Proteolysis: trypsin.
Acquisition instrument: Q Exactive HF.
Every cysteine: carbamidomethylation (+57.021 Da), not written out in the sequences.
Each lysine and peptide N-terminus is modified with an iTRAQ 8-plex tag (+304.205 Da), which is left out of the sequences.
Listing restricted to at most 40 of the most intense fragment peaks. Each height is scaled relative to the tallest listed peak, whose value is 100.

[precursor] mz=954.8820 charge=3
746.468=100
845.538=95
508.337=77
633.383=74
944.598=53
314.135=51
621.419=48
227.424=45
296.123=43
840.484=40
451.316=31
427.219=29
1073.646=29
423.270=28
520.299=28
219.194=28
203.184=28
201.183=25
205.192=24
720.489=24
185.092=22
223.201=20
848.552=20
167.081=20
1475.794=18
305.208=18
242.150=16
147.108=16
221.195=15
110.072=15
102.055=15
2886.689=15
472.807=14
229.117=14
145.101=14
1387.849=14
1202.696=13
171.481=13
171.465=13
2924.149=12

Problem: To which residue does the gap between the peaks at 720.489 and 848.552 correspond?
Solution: It works out to 128.063, which fits glutamine (Q) (residue mass 128.059).

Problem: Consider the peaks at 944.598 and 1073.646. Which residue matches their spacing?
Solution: For a gap of 129.048, the match is glutamate (E), with residue mass 129.043.

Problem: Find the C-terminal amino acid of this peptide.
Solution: Lysine, i.e. K.

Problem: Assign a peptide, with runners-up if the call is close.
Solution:
1) SQLIVVEEGSEPSELIQVLGK - high

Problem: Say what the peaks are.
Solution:
mz,ion
746.468,b4
845.538,b5
508.337,y2
633.383,b3
944.598,b6
314.135,int. SEP
621.419,y3
296.123,int. SEP-H2O
451.316,y1
427.219,int. PSEL
1073.646,b7
520.299,b2
720.489,y4
185.092,int. PS
848.552,y5
167.081,int. PS-H2O
1475.794,b11
242.150,int. QL
102.055,immonium E
472.807,y6-NH3++
229.117,int. VE
1387.849,y10
1202.696,b8

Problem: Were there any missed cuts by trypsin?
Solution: None present.

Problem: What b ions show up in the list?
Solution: b2, b3, b4, b5, b6, b7, b8 and b11.